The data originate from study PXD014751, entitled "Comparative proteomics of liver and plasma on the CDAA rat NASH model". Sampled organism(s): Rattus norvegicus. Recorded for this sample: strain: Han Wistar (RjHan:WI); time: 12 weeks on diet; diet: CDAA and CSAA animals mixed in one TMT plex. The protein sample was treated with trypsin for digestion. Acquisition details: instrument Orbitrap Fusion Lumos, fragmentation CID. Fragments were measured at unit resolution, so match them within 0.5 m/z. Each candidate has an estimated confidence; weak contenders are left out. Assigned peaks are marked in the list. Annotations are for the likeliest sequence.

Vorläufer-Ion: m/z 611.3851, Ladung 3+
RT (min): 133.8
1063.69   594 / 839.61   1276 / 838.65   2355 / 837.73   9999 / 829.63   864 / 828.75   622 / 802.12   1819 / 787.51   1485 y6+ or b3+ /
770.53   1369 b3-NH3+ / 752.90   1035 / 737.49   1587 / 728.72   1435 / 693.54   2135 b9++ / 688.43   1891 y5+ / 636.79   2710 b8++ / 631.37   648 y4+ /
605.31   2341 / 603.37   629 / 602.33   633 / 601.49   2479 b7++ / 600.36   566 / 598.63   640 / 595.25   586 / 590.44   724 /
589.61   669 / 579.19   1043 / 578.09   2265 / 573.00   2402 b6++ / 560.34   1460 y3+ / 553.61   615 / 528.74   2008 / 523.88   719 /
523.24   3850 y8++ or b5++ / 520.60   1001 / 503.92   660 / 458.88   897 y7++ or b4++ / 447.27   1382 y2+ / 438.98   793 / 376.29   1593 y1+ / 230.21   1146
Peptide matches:
1. (+229.16)-SLK(+229.16)EEVGALAK(+229.16): 0.99
PTMs: a TMT 6/10/11-plex tag on the N-terminus, a TMT 6/10/11-plex tag on K3 and a TMT 6/10/11-plex tag on K11; Calculated monoisotopic mass: 1831.1387 Da; Share of listed intensity explained: 39%; Backbone bonds with an ion: 5 of 10; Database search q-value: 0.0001; Species: Rattus norvegicus; Peptide ends: one end was not made by the enzyme